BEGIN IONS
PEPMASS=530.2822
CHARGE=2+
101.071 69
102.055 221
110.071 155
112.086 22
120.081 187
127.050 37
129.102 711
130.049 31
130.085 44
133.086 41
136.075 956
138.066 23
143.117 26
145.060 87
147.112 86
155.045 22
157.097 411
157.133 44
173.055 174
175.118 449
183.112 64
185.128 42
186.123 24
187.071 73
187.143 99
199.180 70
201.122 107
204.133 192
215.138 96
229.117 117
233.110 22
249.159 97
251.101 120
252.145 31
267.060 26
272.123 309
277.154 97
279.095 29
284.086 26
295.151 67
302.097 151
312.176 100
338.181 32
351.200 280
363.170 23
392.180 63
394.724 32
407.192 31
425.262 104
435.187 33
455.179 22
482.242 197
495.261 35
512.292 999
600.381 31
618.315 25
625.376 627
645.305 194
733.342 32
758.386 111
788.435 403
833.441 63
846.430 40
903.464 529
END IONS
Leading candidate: (carb)-LDYISLHR [very likely]
Mods: carbamylation on the N-terminus | Calculated monoisotopic mass: 1058.5509 Da | Mass error: -1.0 ppm | Intensity explained: 68% | Protein match: Alpha-L-iduronidase (IDUA, P35475) | Species: Homo sapiens | Neutral mass: 1058.550 Da | Order taken from the database: none
Labelled peaks: {"H immonium": 110.071, "R-NH3 immonium": 112.086, "a1": 129.102, "Y immonium": 136.075, "b1": 157.097, "y1": 175.118, "int(IS-H2O)": 183.112, "int(IS)": 201.122, "int(YI-CO)": 249.159, "int(DY-CO)": 251.101, "b2": 272.123, "int(YI)": 277.154, "int(DY)": 279.095, "y2-NH3": 295.151, "y2": 312.176, "int(SLH)": 338.181, "int(DYI)": 392.180, "y6²⁺": 394.724, "a3": 407.192, "y3": 425.262, "b3": 435.187, "y4-NH3": 495.261, "y4": 512.292, "y5": 625.376, "y6": 788.435, "y7": 903.464}

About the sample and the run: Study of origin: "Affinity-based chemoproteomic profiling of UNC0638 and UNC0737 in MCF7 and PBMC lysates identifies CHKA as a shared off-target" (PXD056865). The sample comes from Homo sapiens. The digestion used trypsin. Measured on Q Exactive. Fragment peaks have been charge-reduced to 1+ wherever their charge could be determined.